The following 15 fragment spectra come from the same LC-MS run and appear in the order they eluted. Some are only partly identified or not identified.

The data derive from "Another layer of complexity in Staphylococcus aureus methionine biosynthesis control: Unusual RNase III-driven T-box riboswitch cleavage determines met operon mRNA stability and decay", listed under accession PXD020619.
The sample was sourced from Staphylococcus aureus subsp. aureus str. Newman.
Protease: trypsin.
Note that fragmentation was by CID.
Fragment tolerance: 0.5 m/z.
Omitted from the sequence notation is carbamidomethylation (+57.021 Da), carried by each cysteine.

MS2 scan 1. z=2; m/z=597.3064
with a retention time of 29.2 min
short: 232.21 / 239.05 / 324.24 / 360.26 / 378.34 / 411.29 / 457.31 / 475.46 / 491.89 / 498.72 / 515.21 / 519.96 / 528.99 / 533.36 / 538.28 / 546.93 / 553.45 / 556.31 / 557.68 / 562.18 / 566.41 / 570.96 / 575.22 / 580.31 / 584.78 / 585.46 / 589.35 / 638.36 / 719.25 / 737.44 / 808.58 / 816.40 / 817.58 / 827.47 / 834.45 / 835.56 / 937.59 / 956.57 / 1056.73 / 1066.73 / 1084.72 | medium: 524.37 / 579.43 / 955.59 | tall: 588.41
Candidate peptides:
  HTFAVYDGRK (secure)
Formula: C54H80N16O15
Theoretical neutral mass: 1192.5989 Da
From protein: Small ribosomal subunit protein uS19 (rpsS, A6QJ88)
Organism: Staphylococcus aureus
Explained peaks: b2 = 239.05, y3 = 360.26, b9^2 = 524.37, y9^2 = 528.99, b5 = 556.31, p-H2O^2 = 588.41, y5 = 638.36, y6 = 737.44, y7 = 808.58, b7-H2O = 816.40, b7-H2O 13C = 817.58, b7 = 834.45, b7 13C = 835.56, y8 = 955.59, y8 13C = 956.57, y9 = 1056.73

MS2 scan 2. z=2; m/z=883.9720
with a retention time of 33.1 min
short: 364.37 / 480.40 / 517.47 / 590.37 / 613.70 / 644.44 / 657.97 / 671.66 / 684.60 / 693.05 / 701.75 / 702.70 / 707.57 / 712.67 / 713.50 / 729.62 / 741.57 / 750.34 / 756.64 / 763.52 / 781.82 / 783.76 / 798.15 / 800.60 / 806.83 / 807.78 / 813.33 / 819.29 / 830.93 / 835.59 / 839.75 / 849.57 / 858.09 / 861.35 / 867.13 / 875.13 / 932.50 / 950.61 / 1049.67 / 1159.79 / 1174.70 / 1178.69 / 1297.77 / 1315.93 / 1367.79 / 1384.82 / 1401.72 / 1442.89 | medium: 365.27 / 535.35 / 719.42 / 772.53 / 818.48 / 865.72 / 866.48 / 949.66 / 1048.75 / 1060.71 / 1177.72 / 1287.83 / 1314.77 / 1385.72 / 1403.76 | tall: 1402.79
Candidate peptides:
  SK(+8)TQHEVNQNIDPLK(+8) (secure)
Formula: C62[13C]12H123N19[15N]4O26
Theoretical neutral mass: 1765.9294 Da
From protein: Acetolactate synthase (ilvB, A0A0H3K9N7)
Organism: Staphylococcus aureus
Explained peaks: y3 = 365.27, y4 = 480.40, b5 = 590.37, b11^2 = 644.44, y11^2 = 657.97, y6 = 707.57, b6 = 719.42, y13-H2O^2 = 763.52, y13^2 = 772.53, b7-H2O = 800.60, b7 = 818.48, b7 13C = 819.29, y7 = 835.59, p-H2O^2 = 875.13, b8 = 932.50, y8 = 949.66, y8 13C = 950.61, y9 = 1048.75, y9 13C = 1049.67, b9 = 1060.71, y10-H2O = 1159.79, b10 = 1174.70, y10 = 1177.72, y10 13C = 1178.69, b11 = 1287.83, y11-NH3 = 1297.77, y11 = 1314.77, y11 13C = 1315.93, b12-H2O = 1384.82, b12-NH3 = 1385.72, b12 = 1402.79, b12 13C = 1403.76, y12 = 1442.89

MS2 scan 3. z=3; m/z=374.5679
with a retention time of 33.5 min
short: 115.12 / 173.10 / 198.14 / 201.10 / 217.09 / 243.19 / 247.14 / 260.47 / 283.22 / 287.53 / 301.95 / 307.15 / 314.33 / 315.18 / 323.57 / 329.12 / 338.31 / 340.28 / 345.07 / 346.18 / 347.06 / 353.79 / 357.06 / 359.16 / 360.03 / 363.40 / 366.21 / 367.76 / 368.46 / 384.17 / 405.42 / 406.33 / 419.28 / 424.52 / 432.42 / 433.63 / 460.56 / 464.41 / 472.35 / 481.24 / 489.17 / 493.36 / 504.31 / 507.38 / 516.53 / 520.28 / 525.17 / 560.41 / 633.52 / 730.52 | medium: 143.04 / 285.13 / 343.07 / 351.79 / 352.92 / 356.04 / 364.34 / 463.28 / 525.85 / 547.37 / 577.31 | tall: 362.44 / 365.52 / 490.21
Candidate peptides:
  AAIK(+8)PITTYK(+8) (secure)
Formula: C40[13C]12H88N8[15N]4O14
Theoretical neutral mass: 1120.6827 Da
From protein: 3-isopropylmalate dehydratase small subunit (leuD, A6QIQ6)
Organism: Staphylococcus aureus
Explained peaks: a2 = 115.12, b2 = 143.04, b6^2 = 301.95, y6^2 = 365.52, y3 = 419.28, b5 = 489.17, y8^2 = 490.21, y4 = 520.28, y9^2 = 525.85, y6 = 730.52

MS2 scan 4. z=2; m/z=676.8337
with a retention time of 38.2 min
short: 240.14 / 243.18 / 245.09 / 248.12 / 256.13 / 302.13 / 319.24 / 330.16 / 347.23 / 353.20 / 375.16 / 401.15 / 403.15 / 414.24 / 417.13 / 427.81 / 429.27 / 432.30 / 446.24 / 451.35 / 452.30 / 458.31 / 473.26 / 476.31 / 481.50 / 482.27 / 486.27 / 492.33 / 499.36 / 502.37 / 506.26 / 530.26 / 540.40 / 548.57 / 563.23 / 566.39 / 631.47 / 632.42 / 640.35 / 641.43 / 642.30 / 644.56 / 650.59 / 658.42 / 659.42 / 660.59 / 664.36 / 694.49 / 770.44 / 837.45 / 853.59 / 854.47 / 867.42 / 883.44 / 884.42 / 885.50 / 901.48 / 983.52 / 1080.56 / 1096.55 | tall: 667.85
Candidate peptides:
  QQLECQNPVAR(+10) (secure)
Formula: C48[13C]6H91N15[15N]4O19S
Theoretical neutral mass: 1351.6542 Da
From protein: Pyrroline-5-carboxylate reductase (proC, Q99TZ0)
Organism: Staphylococcus aureus
Explained peaks: y2 = 256.13, b3-NH3 = 353.20, y4 = 452.30, b4-NH3 = 482.27, y5 = 566.39, b5-NH3 = 642.30, p-H2O^2 = 667.85, y6 = 694.49, y7 = 854.47, b7-NH3 = 884.42, b7-NH3 13C = 885.50, y8 = 983.52, y9 = 1096.55

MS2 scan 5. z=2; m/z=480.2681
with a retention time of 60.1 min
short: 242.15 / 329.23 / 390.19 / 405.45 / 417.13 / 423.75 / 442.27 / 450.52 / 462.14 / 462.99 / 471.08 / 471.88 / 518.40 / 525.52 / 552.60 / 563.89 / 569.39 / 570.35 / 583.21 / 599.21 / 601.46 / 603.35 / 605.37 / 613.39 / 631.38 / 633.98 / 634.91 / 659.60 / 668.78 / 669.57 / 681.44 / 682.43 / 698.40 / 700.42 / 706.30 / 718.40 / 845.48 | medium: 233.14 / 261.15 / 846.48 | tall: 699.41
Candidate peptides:
  IFEQLSSK(+8) (secure)
Formula: C37[13C]6H70N8[15N]2O14
Theoretical neutral mass: 958.5215 Da
From protein: Glycine--tRNA ligase (glyQS, A6QHA8)
Organism: Staphylococcus aureus
Explained peaks: a2 = 233.14, b2 = 261.15, y3 = 329.23, b3 = 390.19, y7^2 = 423.75, y4 = 442.27, p-H2O^2 = 471.08, b4 = 518.40, y5 = 570.35, b5 = 631.38, y6-H2O = 681.44, y6 = 699.41, y7 = 846.48

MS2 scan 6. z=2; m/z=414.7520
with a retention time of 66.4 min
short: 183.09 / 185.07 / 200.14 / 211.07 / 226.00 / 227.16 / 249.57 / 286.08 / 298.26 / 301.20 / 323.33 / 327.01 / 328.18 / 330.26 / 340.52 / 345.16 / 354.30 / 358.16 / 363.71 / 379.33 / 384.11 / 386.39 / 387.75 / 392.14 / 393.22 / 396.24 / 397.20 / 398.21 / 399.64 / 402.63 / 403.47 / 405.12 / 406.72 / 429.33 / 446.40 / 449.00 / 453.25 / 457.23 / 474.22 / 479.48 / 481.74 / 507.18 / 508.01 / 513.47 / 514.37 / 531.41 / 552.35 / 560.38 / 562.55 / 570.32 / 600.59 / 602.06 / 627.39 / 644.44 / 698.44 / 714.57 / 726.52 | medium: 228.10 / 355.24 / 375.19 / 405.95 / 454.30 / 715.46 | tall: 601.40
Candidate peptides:
  INFVGIR(+10) (secure)
Formula: C32[13C]6H63N7[15N]4O9
Theoretical neutral mass: 827.4893 Da
From protein: Nicotinate phosphoribosyltransferase (nadC, A0A0H3K9A0)
Organism: Staphylococcus aureus
Explained peaks: y1 = 185.07, a2 = 200.14, b2-NH3 = 211.07, b2 = 228.10, y2 = 298.26, y5^2 = 301.20, y3 = 355.24, b3 = 375.19, p-H2O^2 = 405.95, y4 = 454.30, b4-NH3 = 457.23, b4 = 474.22, y5 = 601.40, b6-NH3 = 627.39, b6 = 644.44, y6 = 715.46

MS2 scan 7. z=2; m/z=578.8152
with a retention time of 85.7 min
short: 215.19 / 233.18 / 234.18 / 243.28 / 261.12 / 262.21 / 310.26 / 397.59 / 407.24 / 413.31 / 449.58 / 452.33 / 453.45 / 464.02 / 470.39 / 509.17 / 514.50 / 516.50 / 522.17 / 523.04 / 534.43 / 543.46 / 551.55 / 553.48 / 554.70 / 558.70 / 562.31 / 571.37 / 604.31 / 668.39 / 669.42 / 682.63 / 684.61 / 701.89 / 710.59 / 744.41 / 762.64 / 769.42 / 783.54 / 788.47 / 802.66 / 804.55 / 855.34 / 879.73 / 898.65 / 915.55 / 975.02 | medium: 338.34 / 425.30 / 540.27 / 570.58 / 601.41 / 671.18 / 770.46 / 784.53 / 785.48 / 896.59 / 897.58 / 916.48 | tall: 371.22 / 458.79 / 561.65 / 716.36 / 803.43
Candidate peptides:
  IFIDDTPGIR(+10) (probable)
Formula: C46[13C]6H83N9[15N]4O16
Theoretical neutral mass: 1155.6163 Da
From protein: Replicative DNA helicase (dnaB, A0A0H3K9T5)
Organism: Staphylococcus aureus
Explained peaks: a2 = 233.18, b2-H2O = 243.28, b2 = 261.12, y3-NH3 = 338.34, y4 = 452.33, y5 = 553.48, b5 = 604.31, y6 = 668.39, y7 = 783.54, b7-H2O = 784.53, y8 = 896.59

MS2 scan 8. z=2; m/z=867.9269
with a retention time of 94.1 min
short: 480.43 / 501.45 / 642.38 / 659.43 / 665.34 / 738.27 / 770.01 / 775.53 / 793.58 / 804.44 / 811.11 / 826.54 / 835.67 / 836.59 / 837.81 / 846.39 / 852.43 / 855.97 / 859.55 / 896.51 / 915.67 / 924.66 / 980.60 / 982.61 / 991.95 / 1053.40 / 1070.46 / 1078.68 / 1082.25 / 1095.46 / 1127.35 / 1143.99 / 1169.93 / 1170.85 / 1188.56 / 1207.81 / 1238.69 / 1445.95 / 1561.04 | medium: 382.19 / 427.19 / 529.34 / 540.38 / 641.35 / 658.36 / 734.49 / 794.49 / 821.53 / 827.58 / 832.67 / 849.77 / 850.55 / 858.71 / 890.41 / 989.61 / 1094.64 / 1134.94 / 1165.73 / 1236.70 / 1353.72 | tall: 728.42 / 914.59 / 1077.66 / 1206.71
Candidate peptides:
  (+26)-LGANFEYSVSTLHDR (probable)
Theoretical neutral mass: 1733.8373 Da
From protein: Elongation factor G (fusA, A6QEJ9)
Organism: Staphylococcus aureus
Explained peaks: b4 = 382.19, y3 = 427.19, a5 = 501.45, b5 = 529.34, y4 = 540.38, y5 or b6-NH3 = 641.35, b6 = 658.36, b6 13C = 659.43, y6 = 728.42, y12^2 = 734.49, y13^2 = 770.01, b7-NH3 = 804.44, b7 = 821.53, y7 = 827.58, b8-H2O = 890.41, y8-H2O = 896.51, y8 = 914.59, y8 13C = 915.67, b9-H2O = 989.61, y9 = 1077.66, y9 13C = 1078.68, b10 = 1094.64, b10 13C = 1095.46, y10-H2O = 1188.56, y10 = 1206.71, y10 13C = 1207.81, y11 = 1353.72

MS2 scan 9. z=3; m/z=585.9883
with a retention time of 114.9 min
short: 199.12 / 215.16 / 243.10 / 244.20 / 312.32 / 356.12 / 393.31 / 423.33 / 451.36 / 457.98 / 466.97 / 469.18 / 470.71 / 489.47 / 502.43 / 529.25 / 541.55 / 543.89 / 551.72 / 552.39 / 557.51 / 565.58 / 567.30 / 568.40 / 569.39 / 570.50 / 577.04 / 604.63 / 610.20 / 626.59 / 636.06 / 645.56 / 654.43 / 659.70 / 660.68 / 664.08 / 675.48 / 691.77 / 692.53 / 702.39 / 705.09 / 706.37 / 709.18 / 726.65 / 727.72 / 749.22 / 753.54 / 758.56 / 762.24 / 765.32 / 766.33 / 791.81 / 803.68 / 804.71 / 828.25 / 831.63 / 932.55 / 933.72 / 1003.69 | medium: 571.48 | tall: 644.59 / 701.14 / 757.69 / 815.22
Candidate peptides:
  (+26)-TDLINAVAEQADLTKK (favoured)
Explained peaks: a2 = 215.16, b2 = 243.10, b3 = 356.12, y4 = 489.47, y9^2 = 502.43, b10^2 = 541.55, b5-H2O = 565.58, b11^2 = 577.04, y5 = 604.63, y12^2 = 644.59, b6 = 654.43, y6 = 675.48, y13^2 = 701.14, b7 = 753.54, y14^2 = 757.69, y15^2 = 815.22, y8 = 932.55, y8 13C = 933.72, y9 = 1003.69

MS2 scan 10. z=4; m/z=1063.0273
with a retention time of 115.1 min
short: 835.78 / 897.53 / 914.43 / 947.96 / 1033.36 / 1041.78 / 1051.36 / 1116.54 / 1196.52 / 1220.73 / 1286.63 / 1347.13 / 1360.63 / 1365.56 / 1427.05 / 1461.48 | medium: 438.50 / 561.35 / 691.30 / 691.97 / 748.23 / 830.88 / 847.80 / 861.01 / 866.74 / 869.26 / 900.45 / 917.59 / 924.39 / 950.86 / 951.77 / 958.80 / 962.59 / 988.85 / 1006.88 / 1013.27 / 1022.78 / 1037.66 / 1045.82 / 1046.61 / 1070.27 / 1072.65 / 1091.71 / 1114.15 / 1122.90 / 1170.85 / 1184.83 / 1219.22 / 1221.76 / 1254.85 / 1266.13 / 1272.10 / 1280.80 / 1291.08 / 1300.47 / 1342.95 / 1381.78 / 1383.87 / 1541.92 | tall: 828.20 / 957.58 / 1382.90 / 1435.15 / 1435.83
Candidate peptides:
  HPDADK(+8)LNVCQVDIGEDEPVQIVCGAPNVDAGQYVIVAK(+8) (uncertain)
Explained peaks: y4 = 438.50, y7 or b22^3 = 828.20, b23^3 = 861.01, b16^2 = 900.45, b24^3 = 914.43, b18^2 = 1022.78, y11 = 1170.85, b21^2 = 1184.83, b11 = 1286.63, b23^2 = 1291.08, y13 = 1381.78, b26^2 = 1435.15, y14-NH3 = 1435.83

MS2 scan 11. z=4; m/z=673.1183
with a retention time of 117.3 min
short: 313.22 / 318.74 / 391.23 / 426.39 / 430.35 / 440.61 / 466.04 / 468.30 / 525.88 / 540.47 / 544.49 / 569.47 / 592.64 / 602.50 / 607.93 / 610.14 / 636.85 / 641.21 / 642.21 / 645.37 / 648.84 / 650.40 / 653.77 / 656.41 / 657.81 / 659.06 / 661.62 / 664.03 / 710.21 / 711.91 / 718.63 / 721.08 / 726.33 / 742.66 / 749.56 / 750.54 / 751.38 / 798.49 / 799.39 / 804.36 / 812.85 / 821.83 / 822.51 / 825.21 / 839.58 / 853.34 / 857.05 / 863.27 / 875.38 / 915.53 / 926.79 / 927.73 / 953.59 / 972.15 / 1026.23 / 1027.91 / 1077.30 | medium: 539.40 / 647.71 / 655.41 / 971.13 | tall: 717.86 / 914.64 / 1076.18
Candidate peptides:
  ILAAAVPLLDDFDIELTEAHHNK(+8)K(+8) (probable)
Formula: C109[13C]12H193N27[15N]4O37
Theoretical neutral mass: 2688.4458 Da
From protein: 4-hydroxy-tetrahydrodipicolinate reductase (dapB, A6QGU7)
Organism: Staphylococcus aureus
Explained peaks: b6 = 539.40, b6 13C = 540.47, y18^3 = 717.86, b8 = 749.56, y22^3 = 821.83, y14^2 = 857.05, y15^2 = 914.64, y18^2 = 1076.18

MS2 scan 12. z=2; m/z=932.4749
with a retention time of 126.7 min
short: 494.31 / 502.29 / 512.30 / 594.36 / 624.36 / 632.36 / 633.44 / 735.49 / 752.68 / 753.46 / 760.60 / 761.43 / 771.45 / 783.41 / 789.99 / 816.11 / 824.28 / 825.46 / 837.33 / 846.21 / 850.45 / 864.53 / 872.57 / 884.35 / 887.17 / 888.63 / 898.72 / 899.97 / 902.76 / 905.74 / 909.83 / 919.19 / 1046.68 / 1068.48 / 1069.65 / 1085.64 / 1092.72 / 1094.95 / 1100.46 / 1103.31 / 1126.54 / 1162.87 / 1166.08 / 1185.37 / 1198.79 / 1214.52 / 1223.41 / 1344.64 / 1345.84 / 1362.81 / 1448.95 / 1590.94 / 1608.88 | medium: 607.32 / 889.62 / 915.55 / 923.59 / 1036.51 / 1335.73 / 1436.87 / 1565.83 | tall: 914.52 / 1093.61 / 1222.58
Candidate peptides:
  QGIETIEGFQQMFVTK(+8) (secure)
Formula: C77[13C]6H130N18[15N]2O26S
Theoretical neutral mass: 1862.9328 Da
From protein: Heme oxygenase (staphylobilin-producing) 2 (isdI, A6QDF1)
Organism: Staphylococcus aureus
Explained peaks: y4 = 502.29, b5-NH3 = 512.30, b6-H2O = 624.36, y5 = 633.44, b7-H2O = 753.46, y6 = 761.43, b7 = 771.45, y13^2 = 783.41, y7-NH3 = 872.57, y7 = 889.62, p-H2O^2 = 923.59, y8 = 1036.51, b10-H2O = 1085.64, y9 = 1093.61, b11-NH3 = 1214.52, y10 = 1222.58, y10 13C = 1223.41, y11 = 1335.73, b12-H2O = 1344.64, b12 = 1362.81, y12 = 1436.87, y13 = 1565.83, b14-H2O = 1590.94, b14 = 1608.88

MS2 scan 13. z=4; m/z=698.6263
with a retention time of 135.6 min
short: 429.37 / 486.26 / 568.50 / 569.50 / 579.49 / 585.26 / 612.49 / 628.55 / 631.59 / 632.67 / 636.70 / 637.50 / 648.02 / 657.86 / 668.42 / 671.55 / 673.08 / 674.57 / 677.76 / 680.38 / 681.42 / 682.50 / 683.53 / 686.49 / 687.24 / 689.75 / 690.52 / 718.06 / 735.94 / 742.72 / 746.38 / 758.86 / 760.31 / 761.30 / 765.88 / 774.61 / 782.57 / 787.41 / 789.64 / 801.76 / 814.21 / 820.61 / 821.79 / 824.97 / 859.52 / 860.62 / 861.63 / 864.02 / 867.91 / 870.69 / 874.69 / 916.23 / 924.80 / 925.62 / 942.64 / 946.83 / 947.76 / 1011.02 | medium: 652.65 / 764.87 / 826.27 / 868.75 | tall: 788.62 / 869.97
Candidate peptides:
  AIMLASLAEGVSTIYK(+8)PLLGEDCR(+10)R(+10) (secure)
Formula: C102[13C]18H203N23[15N]10O37S2
Theoretical neutral mass: 2790.4766 Da
From protein: 3-phosphoshikimate 1-carboxyvinyltransferase (aroA, A6QH15)
Organism: Staphylococcus aureus
Explained peaks: b4 = 429.37, y16^3 = 631.59, y17^3 = 674.57, y19^3 = 735.94, y20^3 = 764.87, y21^3 = 788.62, y22^3 = 826.27, y14^2 or b17-H2O^2 = 868.75, y23^3 or b24^3 = 869.97, y16^2 = 946.83

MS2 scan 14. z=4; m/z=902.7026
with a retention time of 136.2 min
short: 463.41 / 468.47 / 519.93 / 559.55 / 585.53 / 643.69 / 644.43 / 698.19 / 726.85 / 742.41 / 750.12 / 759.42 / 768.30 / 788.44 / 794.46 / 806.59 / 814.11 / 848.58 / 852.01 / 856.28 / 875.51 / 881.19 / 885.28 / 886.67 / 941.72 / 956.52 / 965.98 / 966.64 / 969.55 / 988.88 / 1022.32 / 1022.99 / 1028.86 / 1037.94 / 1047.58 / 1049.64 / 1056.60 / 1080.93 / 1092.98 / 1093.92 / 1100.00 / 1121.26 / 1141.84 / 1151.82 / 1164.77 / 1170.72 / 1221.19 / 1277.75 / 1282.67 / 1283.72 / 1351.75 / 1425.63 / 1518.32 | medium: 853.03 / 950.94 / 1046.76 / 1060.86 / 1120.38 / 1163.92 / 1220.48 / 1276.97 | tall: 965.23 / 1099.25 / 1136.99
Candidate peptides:
  SLIDDTNPSLIISFYPGYAVHPDHEATADAVIR(+10) (secure)
Formula: C156[13C]6H245N37[15N]4O52
Theoretical neutral mass: 3606.7870 Da
From protein: Uncharacterized protein (NWMN_0530, A0A0H3KEM8)
Organism: Staphylococcus aureus
Explained peaks: y4 = 468.47, y18^3 = 643.69, b7-NH3 = 742.41, b7 = 759.42, y22^3 = 814.11, b8 = 856.28, y26^3 = 950.94, y18^2 = 965.23, y27^3 = 988.88, y19^2 = 1046.76, b10 = 1056.60, y29^3 = 1060.86, y30^3 = 1099.25, y20^2 = 1120.38, y31^3 = 1136.99, y21^2 = 1163.92, y22^2 = 1220.48, y23^2 = 1276.97, b12 = 1282.67, b12 13C = 1283.72, b13-H2O = 1351.75, y26^2 = 1425.63

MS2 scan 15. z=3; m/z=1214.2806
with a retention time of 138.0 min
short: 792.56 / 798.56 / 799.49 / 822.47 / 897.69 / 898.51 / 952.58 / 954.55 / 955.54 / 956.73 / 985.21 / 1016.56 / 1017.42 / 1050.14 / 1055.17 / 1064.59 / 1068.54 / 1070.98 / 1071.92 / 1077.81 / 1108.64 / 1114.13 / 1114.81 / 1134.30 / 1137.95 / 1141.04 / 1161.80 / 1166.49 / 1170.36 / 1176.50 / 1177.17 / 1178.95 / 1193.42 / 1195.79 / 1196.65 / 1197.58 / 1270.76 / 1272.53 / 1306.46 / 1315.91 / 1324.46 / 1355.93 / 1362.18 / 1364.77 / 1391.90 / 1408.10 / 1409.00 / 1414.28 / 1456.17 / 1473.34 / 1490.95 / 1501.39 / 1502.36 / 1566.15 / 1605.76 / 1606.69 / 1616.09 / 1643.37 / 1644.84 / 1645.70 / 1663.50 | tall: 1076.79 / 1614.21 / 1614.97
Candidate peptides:
  DWIPEGEGQSLYIR(+10)PFVFATEGALGVGASHQYK(+8) (probable)
Formula: C155[13C]12H244N36[15N]6O49
Theoretical neutral mass: 3639.8117 Da
From protein: Probable branched-chain-amino-acid aminotransferase (ilvE, P63512)
Organism: Staphylococcus aureus
Explained peaks: y7 = 798.56, y7 13C = 799.49, y9 = 954.55, y9 13C = 955.54, y30-NH3^2 = 1605.76, y30^2 = 1614.21